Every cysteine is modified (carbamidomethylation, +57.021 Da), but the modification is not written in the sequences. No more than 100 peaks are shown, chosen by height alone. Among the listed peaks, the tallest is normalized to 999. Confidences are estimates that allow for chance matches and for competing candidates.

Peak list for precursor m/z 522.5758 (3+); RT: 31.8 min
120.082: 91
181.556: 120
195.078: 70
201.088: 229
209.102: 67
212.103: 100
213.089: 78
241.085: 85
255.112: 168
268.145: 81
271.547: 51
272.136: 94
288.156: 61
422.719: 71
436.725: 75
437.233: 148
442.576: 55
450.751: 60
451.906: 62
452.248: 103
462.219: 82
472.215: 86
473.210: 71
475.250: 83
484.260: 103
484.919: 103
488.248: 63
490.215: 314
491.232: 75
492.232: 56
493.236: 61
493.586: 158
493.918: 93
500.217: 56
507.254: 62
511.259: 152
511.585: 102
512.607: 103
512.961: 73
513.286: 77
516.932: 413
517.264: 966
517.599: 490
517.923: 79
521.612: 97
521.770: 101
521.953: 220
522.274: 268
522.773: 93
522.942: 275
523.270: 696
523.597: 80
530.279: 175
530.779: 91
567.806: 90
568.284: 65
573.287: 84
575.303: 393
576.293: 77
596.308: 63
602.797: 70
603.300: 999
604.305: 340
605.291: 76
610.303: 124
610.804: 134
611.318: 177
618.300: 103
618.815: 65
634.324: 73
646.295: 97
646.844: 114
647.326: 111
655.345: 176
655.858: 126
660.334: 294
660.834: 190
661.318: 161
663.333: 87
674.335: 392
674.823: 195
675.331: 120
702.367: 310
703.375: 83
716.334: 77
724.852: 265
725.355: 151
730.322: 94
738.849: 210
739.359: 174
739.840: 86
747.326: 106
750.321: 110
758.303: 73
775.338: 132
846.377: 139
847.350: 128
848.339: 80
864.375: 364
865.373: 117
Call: DRMSLVNSRCQEA 0.99
Modifications: only the fixed ones; Theoretical neutral mass: 1564.7086 Da; Precursor error: -1.9 ppm; Backbone bonds with an ion: 6 of 12; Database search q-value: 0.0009; Measured neutral mass: 1564.706 Da
Assigned peaks:
201.09,y2-18
255.11,b2-17
272.14,b2
462.22,a4
490.22,b4
530.28,b9^2+
530.78,b9^2+ M+1
575.30,a5
603.30,b5
604.31,b5 M+1
702.37,b6
703.38,b6 M+1
738.85,b12^2+
847.35,y7-17
864.38,y7
865.37,y7 M+1

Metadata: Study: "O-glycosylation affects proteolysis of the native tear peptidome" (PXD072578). Species: Homo sapiens. Sample conditions: material: tear fluid; extract: endogenous peptides (10 kDa filtrate). No protease digestion was performed before the peptides were measured. The instrument was Orbitrap Eclipse, and the fragmentation method was HCD.